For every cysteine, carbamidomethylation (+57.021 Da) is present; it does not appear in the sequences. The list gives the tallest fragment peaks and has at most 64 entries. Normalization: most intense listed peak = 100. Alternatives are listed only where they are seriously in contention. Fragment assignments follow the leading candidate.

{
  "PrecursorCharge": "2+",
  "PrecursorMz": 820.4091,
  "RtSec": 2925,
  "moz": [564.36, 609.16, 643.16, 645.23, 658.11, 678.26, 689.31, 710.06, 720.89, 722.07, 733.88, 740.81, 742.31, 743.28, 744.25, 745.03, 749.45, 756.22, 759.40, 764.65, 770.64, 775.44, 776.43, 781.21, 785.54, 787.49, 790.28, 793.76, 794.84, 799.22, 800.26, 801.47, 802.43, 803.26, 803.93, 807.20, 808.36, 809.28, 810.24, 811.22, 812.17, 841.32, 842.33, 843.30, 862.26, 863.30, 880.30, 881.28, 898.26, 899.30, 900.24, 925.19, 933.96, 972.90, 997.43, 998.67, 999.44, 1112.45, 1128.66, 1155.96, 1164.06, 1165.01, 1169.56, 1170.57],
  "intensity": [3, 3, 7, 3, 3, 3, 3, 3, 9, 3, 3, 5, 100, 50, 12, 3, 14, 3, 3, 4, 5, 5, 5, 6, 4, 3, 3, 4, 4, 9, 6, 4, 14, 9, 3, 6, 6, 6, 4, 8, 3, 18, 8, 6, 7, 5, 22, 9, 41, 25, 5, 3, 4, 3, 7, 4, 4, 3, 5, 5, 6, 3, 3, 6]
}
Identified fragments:
643.16 b8
645.23 y5
720.89 y14++
742.31 y6
743.28 y6 isotope
749.45 y15++
781.21 b10-H2O
799.22 b10
811.22 prec-H2O++
841.32 y7
842.33 y7 isotope
880.30 b11-H2O
898.26 b11
899.30 b11 isotope
997.43 y9
1112.45 y10
1169.56 y11
Peptide call: AAGPSSGN[Deamidated]GVVPPEMLR (prob. 0.98)
Modifications: deamidation on N8
Theoretical neutral mass: 1638.8036 Da
Error: +0.1 ppm
Matched intensity: 60%
Measured neutral mass: 1638.804 Da

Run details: The protease here was trypsin. Fragmentation | CID. Fragment masses are of low resolution, good to about 0.5 m/z.